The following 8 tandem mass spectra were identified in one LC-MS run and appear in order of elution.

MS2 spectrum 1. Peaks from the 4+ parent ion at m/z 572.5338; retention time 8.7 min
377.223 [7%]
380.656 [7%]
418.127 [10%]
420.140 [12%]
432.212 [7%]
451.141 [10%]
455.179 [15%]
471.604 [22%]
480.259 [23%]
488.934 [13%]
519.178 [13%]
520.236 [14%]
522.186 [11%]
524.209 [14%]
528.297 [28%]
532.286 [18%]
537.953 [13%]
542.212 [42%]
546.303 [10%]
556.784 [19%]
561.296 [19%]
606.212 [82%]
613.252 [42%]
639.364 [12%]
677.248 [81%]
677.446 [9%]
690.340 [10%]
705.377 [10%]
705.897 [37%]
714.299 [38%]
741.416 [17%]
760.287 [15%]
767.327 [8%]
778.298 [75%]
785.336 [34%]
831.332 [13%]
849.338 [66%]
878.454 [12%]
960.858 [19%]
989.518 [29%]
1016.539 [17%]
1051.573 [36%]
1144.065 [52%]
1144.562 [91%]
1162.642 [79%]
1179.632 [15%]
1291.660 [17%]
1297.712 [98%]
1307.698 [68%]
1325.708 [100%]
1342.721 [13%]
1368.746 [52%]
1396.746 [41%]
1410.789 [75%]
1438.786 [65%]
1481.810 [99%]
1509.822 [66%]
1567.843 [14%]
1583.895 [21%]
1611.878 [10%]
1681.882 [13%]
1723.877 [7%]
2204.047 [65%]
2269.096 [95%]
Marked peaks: 377.223 b6++, 380.656 y7-H2O++, 418.127 y3+, 451.141 int. STM(+15.99)D, 455.179 y4-CH4SO+, 480.259 b12+++, 519.178 y4+, 542.212 y5-CH4SO+, 561.296 b15+++, 606.212 y5+, 613.252 y6-CH4SO+, 677.248 y6+, 714.299 y7-CH4SO+, 760.287 y7-H2O+, 778.298 y7+, 785.336 y8-CH4SO+, 831.332 y8-H2O+, 849.338 y8+, 1016.539 b9-H2O+, 1144.065 parent++, 1144.562 parent++ isotope, 1162.642 b10+, 1297.712 a11+, 1307.698 b11-H2O+, 1325.708 b11+, 1410.789 a12+, 1438.786 b12+, 1481.810 a13+, 1509.822 b13+, 1681.882 b15+
First choice: KRPSQRHGSKYLATASTM(+15.99)DH, probability 90%
Protein match: Myelin basic protein (Mbp, P02688)
Taxon: Rattus norvegicus
Precursor neutral mass: 2286.106 Da

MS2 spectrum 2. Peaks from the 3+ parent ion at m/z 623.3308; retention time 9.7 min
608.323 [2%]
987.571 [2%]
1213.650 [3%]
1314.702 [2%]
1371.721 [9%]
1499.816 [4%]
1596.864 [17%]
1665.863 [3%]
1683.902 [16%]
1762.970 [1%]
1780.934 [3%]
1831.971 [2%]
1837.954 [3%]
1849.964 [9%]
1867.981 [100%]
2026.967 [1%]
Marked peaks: 987.571 y9+, 1213.650 y11+, 1314.702 y12+, 1371.721 y13+, 1499.816 y14+, 1596.864 y15+, 1683.902 y16+, 1780.934 y17+, 1867.981 parent+
First choice: SPSPKGTPEKASERAGLR, probability 90%
Protein match: Band 4.1-like protein 1 (Epb41l1, Q9WTP0)
Taxon: Rattus norvegicus
Precursor neutral mass: 1866.971 Da

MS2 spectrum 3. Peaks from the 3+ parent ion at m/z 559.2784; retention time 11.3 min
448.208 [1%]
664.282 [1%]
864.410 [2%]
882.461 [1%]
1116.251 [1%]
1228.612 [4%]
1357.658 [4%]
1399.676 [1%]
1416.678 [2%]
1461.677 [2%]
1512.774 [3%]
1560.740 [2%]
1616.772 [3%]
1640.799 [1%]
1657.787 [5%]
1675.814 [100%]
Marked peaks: 448.208 y4+, 664.282 y6+, 1228.612 b10+, 1357.658 b11+, 1675.814 parent+
First choice: REREIQSITDESRG, probability 90%
Protein match: Solute carrier family 12 member 5 (Slc12a5, Q63633)
Taxon: Rattus norvegicus
Precursor neutral mass: 1674.813 Da

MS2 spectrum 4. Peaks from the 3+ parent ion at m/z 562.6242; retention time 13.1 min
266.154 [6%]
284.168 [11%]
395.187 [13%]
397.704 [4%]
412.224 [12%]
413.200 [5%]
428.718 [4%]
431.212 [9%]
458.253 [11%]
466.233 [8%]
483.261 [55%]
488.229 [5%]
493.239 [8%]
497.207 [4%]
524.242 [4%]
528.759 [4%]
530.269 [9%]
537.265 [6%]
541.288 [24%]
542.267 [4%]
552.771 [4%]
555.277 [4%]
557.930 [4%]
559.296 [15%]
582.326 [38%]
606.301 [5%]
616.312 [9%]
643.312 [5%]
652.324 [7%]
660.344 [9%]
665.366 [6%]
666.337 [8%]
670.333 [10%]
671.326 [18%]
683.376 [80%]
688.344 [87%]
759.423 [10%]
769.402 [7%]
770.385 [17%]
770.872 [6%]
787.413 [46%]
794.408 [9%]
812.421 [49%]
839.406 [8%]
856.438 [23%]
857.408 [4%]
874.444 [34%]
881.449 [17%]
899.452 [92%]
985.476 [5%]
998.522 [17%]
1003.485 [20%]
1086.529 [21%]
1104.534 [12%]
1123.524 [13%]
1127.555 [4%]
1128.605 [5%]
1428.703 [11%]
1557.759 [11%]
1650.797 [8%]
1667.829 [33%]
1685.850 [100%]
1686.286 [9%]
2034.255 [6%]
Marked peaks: 266.154 y2-H2O+, 284.168 y2+, 397.704 y7-H2O++, 412.224 y3+, 428.718 b8-H2O++, 431.212 int. ESLT, 458.253 b4+, 466.233 y4-NH3+, 483.261 y4+, 493.239 b9-H2O++, 541.288 b5-H2O+, 542.267 b5-NH3+, 552.771 b10++, 555.277 y10-H2O++, 559.296 b5+, 582.326 y5+, 606.301 y11-NH3++, 660.344 a6+, 665.366 y6-H2O+, 666.337 y6-NH3+, 670.333 b6-H2O+, 671.326 b6-NH3+, 683.376 y6+, 688.344 b6+, 759.423 a7+, 769.402 b7-H2O+, 770.385 b14++, 770.872 y14-NH3++, 787.413 b7+, 794.408 y7-H2O+, 812.421 y7+, 856.438 b8-H2O+, 857.408 b8-NH3+, 874.444 b8+, 881.449 y8-H2O+, 899.452 y8+, 985.476 b9-H2O+, 998.522 y9+, 1003.485 b9+, 1086.529 b10-H2O+, 1104.534 b10+, 1127.555 y10+, 1428.703 y13+, 1557.759 y14+, 1685.850 parent+
First choice: KESLTEVSETVAQHK, probability 99%
Protein match: Reticulon-4 (Rtn4, Q9JK11)
Taxon: Rattus norvegicus
Precursor neutral mass: 1684.851 Da

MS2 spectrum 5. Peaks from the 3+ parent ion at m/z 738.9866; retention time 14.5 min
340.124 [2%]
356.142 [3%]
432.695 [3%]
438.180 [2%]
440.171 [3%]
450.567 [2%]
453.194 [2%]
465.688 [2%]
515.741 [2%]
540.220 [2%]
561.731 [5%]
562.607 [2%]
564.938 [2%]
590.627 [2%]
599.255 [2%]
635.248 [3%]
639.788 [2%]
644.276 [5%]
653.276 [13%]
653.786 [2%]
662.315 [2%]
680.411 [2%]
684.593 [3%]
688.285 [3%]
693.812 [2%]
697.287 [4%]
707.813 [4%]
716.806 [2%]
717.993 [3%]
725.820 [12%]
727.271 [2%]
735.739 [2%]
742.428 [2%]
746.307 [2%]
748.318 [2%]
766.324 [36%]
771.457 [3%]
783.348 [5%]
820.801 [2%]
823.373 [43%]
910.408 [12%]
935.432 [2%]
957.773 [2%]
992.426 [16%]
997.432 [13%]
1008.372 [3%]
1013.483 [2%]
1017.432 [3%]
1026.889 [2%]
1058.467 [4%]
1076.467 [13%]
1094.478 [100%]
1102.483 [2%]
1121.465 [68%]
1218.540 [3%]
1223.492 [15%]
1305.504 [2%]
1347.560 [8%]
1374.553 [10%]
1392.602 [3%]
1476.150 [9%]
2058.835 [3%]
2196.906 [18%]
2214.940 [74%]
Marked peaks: 340.124 b3+, 356.142 int. PEE, 453.194 int. PEEP, 540.220 int. PEEPS, 635.248 b6-H2O+, 644.276 b12-H2O++, 653.276 b6+, 662.315 y5-CH4SO+, 716.806 y12-NH3++, 748.318 b7-H2O+, 766.324 b7+, 823.373 y6+, 910.408 y7+, 992.426 b9+, 997.432 y8+, 1076.467 y9-H2O+, 1094.478 y9+, 1121.465 b10+, 1218.540 b11+, 1223.492 y10+, 1305.504 b12+, 1374.553 b13-H2O+, 1392.602 b13+, 2214.940 parent+
First choice: SDHPSELPEEPSSPQERM(+15.99)F, probability 90%
Protein match: Microtubule-associated protein 2 (Map2, P15146)
Taxon: Rattus norvegicus
Precursor neutral mass: 2213.938 Da

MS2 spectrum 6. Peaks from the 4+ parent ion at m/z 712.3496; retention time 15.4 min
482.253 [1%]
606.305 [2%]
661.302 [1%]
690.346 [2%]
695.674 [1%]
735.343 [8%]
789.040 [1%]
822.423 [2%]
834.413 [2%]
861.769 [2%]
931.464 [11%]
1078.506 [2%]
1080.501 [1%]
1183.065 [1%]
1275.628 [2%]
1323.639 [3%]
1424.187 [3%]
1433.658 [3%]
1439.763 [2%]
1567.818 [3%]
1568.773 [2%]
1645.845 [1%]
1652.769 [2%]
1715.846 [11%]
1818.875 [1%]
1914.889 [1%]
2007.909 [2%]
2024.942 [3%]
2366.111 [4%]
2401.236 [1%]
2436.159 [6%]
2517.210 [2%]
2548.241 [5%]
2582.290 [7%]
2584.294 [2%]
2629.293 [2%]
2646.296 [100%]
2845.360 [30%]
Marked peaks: 482.253 b5+, 606.305 y5+, 690.346 b12++, 735.343 y6+, 789.040 y19+++, 822.423 b8+, 834.413 y7+, 931.464 y8+, 1078.506 y9+, 1183.065 y19++, 1323.639 y22++, 2007.909 y16-NH3+, 2024.942 y16+, 2436.159 y20+, 2582.290 y22-CH4SO+, 2584.294 b22+, 2629.293 y22-NH3+, 2646.296 y22+
First choice: AEPLAPKDQKDWFIEM(+15.99)PVESKKDE, probability 90%
Protein match: Microtubule-associated protein 2 (Map2, P15146)
Taxon: Rattus norvegicus
Precursor neutral mass: 2845.369 Da

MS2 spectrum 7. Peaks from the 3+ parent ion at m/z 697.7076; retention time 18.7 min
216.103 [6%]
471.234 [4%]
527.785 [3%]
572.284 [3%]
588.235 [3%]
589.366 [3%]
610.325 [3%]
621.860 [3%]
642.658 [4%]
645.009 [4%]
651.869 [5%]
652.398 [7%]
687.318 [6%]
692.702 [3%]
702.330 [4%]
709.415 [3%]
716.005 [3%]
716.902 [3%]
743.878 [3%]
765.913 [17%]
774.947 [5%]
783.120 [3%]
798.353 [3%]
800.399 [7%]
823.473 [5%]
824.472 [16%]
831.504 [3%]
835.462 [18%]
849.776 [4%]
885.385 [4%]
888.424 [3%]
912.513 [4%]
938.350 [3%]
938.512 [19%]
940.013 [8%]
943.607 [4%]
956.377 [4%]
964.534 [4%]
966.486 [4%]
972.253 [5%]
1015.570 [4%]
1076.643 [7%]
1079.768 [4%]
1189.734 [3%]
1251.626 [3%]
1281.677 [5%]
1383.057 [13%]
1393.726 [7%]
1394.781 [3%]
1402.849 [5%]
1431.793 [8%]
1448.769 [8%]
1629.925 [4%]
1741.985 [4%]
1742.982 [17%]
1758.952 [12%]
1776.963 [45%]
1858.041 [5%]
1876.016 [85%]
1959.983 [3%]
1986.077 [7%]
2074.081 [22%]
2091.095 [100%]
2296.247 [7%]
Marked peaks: 216.103 b2+, 709.415 y13++, 824.472 y15++, 835.462 y8+, 885.385 b8-NH3+, 938.512 y17++, 1076.643 y10+, 1189.734 y11+, 1393.726 b13-NH3+, 1629.925 y15-H2O+, 1758.952 y16-H2O+, 1776.963 y16+, 1858.041 y17-H2O+, 1876.016 y17+, 1986.077 y18-H2O+, 2091.095 parent+
First choice: SQVETEDLILKPGVVHVID, probability 90%
Precursor neutral mass: 2090.101 Da

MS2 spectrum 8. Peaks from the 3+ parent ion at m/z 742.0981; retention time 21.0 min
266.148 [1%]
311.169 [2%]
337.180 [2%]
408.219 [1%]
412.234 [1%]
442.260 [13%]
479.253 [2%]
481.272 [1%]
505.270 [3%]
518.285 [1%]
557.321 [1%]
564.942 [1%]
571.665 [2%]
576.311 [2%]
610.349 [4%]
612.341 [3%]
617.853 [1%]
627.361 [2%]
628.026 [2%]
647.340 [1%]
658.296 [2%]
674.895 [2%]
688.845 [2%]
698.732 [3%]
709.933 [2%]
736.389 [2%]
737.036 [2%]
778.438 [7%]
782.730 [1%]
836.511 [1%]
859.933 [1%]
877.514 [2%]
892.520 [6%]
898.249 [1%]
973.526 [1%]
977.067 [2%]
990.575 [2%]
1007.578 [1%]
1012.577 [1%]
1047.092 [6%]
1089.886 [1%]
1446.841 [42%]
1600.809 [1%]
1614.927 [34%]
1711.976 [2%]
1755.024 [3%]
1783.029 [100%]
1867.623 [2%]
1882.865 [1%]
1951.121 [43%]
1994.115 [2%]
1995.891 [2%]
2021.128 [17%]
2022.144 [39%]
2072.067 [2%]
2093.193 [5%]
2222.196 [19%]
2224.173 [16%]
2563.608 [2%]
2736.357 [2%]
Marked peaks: 266.148 int. PAP, 311.169 int. APAA, 337.180 int. PAPA, 408.219 int. PAPAA, 442.260 y5+, 479.253 int. PAPAAA, 505.270 int. PAPAPA, 610.349 y7+, 612.341 b5+, 617.853 b12++, 778.438 y9+, 877.514 y10+, 990.575 y11+, 1047.092 b22++, 1446.841 b14+, 1614.927 b16+, 1711.976 b17+, 1755.024 a18+, 1783.029 b18+, 1951.121 b20+, 2022.144 b21+, 2093.193 b22+
First choice: RARLDPAALAAQLVPAPAPAAAL, probability 90%
Protein match: ProSAAS (Pcsk1n, Q9QXU9)
Taxon: Rattus norvegicus
Precursor neutral mass: 2223.272 Da

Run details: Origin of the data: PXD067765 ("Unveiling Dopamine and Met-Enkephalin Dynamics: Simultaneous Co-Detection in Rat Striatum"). The specimen is from Rattus norvegicus. Conditions of this sample: material: striatal slice releasate; extract: C18 microbead capture. Which protease was used? None; the peptides were measured undigested. The measurements were made on timsTOF Pro 2.